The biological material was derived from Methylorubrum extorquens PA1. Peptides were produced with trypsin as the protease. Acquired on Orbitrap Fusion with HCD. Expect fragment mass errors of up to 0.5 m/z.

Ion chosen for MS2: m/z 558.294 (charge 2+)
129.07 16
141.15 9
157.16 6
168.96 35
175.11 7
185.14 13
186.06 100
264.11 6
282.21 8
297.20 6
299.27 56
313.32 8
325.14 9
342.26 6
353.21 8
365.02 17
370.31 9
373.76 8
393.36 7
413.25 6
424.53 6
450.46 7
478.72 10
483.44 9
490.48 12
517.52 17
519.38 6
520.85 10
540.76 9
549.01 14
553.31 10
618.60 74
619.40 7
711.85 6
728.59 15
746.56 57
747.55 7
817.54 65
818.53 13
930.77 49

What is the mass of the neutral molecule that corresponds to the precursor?
1114.573 Da, the result of (m/z minus 1.00728) times 2.

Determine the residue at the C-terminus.
Residue: arginine (R).

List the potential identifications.
GQLAQTENVR
Chance of being right: 99%

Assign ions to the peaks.
157.16 y1-H2O+
175.11 y1+
186.06 b2+
282.21 b3-NH3+
299.27 b3+
342.26 a4+
353.21 b4-NH3+
365.02 y6-H2O++
370.31 b4+
373.76 y6++
517.52 y4+
618.60 y5+
728.59 b7+
746.56 y6+
747.55 y6+ iso1
817.54 y7+
818.53 y7+ iso1
930.77 y8+

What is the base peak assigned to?
m/z 186.06 is due to b2+, that is, the first 2 residues (GQ), charge 1+.

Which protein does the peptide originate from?
Molybdate ABC transporter substrate-binding protein (modA, A0AAX3WEB8), residues 173 to 182.

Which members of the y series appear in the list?
y1, y4, y5, y6, y7 and y8.

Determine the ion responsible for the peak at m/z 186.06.
m/z 186.06 is identified as b2+, representing the first 2 residues (GQ), charge 1+.